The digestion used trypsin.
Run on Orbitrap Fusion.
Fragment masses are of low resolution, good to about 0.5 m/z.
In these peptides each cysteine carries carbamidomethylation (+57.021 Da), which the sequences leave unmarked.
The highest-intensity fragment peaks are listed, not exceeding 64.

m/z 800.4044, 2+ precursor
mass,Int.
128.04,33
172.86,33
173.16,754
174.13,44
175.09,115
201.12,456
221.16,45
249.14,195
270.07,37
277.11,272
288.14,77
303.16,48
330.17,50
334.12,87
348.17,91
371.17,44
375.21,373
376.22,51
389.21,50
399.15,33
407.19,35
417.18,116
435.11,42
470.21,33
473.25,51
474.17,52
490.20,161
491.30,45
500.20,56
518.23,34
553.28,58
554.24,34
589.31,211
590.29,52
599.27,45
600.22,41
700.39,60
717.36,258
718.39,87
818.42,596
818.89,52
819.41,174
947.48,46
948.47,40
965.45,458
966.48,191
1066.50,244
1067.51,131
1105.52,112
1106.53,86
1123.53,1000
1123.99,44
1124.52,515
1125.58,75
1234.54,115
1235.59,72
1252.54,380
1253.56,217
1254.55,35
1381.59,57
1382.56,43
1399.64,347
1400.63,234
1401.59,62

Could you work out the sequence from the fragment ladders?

Precursor record: m/z 800.4044 | charge 2+ | neutral mass 1598.794 Da.

Stepping through the y ions from the C-terminus, beginning from water plus a proton (19.018):
y1 175.09: +156.07 = R
y2 288.14: +113.05 = L/I
y3 375.21: +87.07 = S
y4 490.20: +114.99 = D
y5 589.31: +99.11 = V
y6 717.36: +128.05 = K/Q
y7 818.42: +101.06 = T
y8 965.45: +147.03 = F
y9 1066.50: +101.05 = T
y10 1123.53: +57.03 = G
y11 1252.54: +129.01 = E
y12 1399.64: +147.10 = F
What is left from the last y ion to MH+: 200.16 = a gap that may be A + E, or L/I + S, or T + V (this step gives no order)

b series, reading in from the N-terminus, initial value a proton (1.007):
b2 201.12: +200.11 = a gap that may be A + E, or L/I + S, or T + V (this step gives no order)
b3 348.17: +147.05 = F

So far the sequence reads [200.11]FEGTFT(K/Q)VDSLR, with masses in place of the unread parts. Mass does not tell L from I, so L stands for either.

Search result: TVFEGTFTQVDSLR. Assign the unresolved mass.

- TV: calculated 200.116, observed 200.11
The peptide's calculated mass is 1598.794 Da.

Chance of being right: 99%
Identified fragments:
175.09 → y1 +R
288.14 → y2 +L
375.21 → y3 +S
490.20 → y4 +D
589.31 → y5 +V
717.36 → y6 +Q
818.42 → y7 +T
965.45 → y8 +F
1066.50 → y9 +T
1123.53 → y10 +G
1252.54 → y11 +E
1399.64 → y12 +F
201.12 → b2 +TV
348.17 → b3 +F
270.07 → y2-H2O
473.25 → y4-NH3
947.48 → y8-H2O
474.17 → y8-H2O²⁺
1105.52 → y10-H2O
553.28 → y10-H2O²⁺
1234.54 → y11-H2O
1381.59 → y12-H2O
330.17 → b3-H2O
173.16 → a2
376.22 → y3 13C
491.30 → y4 13C
590.29 → y5 13C
718.39 → y6 13C
966.48 → y8 13C
1067.51 → y9 13C
1253.56 → y11 13C
1400.63 → y12 13C